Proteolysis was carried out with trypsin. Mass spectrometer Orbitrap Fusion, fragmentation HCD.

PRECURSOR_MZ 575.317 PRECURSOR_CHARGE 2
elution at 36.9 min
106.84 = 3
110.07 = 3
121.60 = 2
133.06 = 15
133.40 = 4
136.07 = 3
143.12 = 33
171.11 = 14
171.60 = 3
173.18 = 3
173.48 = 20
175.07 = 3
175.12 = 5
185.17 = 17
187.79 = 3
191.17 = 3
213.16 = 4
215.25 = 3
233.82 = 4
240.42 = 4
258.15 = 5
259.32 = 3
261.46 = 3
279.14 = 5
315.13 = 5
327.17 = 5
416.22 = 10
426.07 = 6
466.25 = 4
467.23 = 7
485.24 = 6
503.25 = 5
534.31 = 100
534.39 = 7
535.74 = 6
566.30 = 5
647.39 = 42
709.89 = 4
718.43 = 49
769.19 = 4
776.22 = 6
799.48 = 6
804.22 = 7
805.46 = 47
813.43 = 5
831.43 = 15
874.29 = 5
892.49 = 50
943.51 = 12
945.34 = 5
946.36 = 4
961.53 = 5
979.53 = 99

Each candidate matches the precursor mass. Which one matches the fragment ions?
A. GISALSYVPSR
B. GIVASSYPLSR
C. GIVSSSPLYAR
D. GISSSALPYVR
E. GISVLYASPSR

Best fit: D
Matched b and y ion counts: 5 for A, 3 for B, 3 for C, 10 for D and 5 for E.

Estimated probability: 0.99
Assignments: [(175.12, "y1"), (534.31, "y4"), (647.39, "y5"), (718.43, "y6"), (805.46, "y7"), (892.49, "y8"), (979.53, "y9"), (171.11, "b2"), (258.15, "b3"), (503.25, "b6"), (327.17, "b4-H2O"), (485.24, "b6-H2O"), (143.12, "a2"), (175.07, "internal SS"), (136.07, "imm. Y")]